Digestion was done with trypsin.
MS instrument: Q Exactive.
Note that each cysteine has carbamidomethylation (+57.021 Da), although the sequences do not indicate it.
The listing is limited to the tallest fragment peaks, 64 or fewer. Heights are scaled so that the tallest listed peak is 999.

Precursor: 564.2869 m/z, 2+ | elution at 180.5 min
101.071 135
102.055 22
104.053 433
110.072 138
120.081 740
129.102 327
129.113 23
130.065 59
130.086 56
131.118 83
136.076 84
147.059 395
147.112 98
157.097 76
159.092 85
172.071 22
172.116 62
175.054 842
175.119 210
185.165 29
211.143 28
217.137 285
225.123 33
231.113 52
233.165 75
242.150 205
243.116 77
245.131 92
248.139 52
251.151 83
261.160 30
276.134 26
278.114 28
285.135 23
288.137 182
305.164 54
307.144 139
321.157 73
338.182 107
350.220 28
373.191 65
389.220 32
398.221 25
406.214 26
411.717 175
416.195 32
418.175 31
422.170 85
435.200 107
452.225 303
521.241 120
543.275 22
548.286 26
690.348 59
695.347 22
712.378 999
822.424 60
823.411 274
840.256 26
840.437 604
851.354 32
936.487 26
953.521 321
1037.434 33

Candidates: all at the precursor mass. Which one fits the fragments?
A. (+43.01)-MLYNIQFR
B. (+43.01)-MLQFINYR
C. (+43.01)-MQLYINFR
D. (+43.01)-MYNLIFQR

Answer: B ((+43.01)-MLQFINYR). b and y ions matched in the spectrum: 5 for A, 9 for B, 5 for C and 3 for D.

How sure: probable, 90%
Annotated peaks:
175.12 y1
338.18 y2
452.23 y3
712.38 y5
840.44 y6
953.52 y7
175.05 b1
288.14 b2
416.20 b3
321.16 y2-17
435.20 y3-17
548.29 y4-17
695.35 y5-17
823.41 y6-17
936.49 y7-17
147.06 a1
233.17 internal FI-28
242.15 internal LQ
248.14 internal QF-28
261.16 internal FI
276.13 internal QF
278.11 internal NY
389.22 internal LQF
101.07 immonium Q
104.05 immonium M
120.08 immonium F
129.11 immonium R
136.08 immonium Y